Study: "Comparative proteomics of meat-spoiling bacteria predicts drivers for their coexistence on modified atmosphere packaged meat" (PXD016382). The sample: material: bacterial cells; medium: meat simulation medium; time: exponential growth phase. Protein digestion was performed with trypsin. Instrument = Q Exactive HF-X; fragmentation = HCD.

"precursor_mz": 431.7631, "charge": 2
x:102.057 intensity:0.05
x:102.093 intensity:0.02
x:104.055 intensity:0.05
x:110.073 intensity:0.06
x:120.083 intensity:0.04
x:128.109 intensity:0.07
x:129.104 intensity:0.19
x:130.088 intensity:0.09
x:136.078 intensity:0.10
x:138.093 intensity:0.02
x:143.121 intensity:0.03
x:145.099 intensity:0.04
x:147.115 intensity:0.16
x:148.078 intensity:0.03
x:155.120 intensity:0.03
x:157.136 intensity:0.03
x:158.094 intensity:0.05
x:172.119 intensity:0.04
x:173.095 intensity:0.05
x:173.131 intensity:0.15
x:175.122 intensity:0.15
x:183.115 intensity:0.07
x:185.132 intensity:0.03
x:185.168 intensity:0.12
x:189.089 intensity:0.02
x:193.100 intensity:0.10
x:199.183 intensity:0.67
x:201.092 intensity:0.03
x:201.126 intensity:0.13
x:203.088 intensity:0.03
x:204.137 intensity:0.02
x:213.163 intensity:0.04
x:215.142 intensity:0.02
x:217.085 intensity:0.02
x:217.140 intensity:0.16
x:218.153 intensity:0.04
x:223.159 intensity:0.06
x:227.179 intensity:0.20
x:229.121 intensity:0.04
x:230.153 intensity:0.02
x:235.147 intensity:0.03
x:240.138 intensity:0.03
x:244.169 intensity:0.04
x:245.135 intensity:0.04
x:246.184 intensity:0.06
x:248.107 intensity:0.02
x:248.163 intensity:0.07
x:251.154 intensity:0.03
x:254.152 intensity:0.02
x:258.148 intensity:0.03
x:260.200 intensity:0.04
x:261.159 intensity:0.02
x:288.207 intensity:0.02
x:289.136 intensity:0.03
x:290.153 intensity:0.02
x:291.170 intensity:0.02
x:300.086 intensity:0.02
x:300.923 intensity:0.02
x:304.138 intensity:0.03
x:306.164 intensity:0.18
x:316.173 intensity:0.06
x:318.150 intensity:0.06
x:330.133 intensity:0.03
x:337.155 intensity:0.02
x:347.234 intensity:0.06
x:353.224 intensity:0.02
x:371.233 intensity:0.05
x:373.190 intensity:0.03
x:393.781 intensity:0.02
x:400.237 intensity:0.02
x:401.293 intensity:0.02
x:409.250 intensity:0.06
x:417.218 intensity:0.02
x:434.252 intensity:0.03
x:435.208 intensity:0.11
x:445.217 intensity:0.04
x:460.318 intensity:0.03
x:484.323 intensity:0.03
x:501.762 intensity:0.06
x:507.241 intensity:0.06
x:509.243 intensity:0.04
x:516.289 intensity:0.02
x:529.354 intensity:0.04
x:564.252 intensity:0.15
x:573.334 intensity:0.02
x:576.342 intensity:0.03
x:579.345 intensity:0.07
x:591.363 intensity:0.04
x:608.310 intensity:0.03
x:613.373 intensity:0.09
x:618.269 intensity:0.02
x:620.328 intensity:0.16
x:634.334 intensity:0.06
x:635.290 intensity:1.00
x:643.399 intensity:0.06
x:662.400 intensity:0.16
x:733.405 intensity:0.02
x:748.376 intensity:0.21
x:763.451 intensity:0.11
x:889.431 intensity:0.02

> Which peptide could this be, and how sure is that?
1. VTAMIVTK [99%]

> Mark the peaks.
104.055 imm M, 129.104 y1-H2O, 130.088 y1-NH3, 147.115 y1, 173.131 a2, 183.115 b2-H2O, 201.126 b2, 230.153 y2-H2O, 244.169 a3, 248.163 y2, 254.152 b3-H2O, 347.234 y3, 460.318 y4, 516.289 b5, 591.363 y5, 662.400 y6, 763.451 y7